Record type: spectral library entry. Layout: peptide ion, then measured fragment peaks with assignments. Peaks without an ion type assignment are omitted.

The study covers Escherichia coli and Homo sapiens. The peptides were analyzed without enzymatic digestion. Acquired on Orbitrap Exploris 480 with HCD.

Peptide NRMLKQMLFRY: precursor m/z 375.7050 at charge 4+
[
120.08, 148 "imm(F)"
217.14, 209 "int(ML-CO)"
245.13, 137 "int(ML)"
254.12, 42 "b2-NH3"
271.15, 73 "b2"
304.18, 56 "int(FR)"
321.15, 69 "y2-NH3"
322.19, 293 "b5++"
338.18, 121 "y2"
386.22, 301 "b6++"
388.20, 28 "int(KQM)"
402.19, 48 "b3"
442.73, 44 "b7-H2O++"
451.74, 116 "b7++"
485.25, 999 "y3"
515.28, 188 "b4"
598.33, 249 "y4"
643.37, 389 "b5"
771.43, 28 "b6"
]
ID confidence: 99%

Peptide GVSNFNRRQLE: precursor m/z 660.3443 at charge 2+
[
120.08, 168 "imm(F)"
129.10, 816 "a2"
148.06, 168 "y1"
157.10, 339 "b2"
202.08, 93 "int(SN)"
226.12, 76 "b3-H2O"
244.13, 135 "b3"
261.14, 143 "y2"
466.25, 349 "b8++"
521.76, 95 "b9-NH3++"
530.28, 313 "b9++"
545.30, 184 "y4"
582.30, 140 "y9++"
586.82, 313 "b10++"
651.34, 499 "parent-H2O++"
651.83, 999 "parent-NH3++"
775.39, 99 "b7"
798.42, 293 "y6-NH3"
914.47, 93 "b8-NH3"
931.49, 74 "b8"
945.49, 283 "y7-NH3"
1042.52, 257 "b9-NH3"
1146.57, 566 "y9-NH3"
]
ID confidence: 99%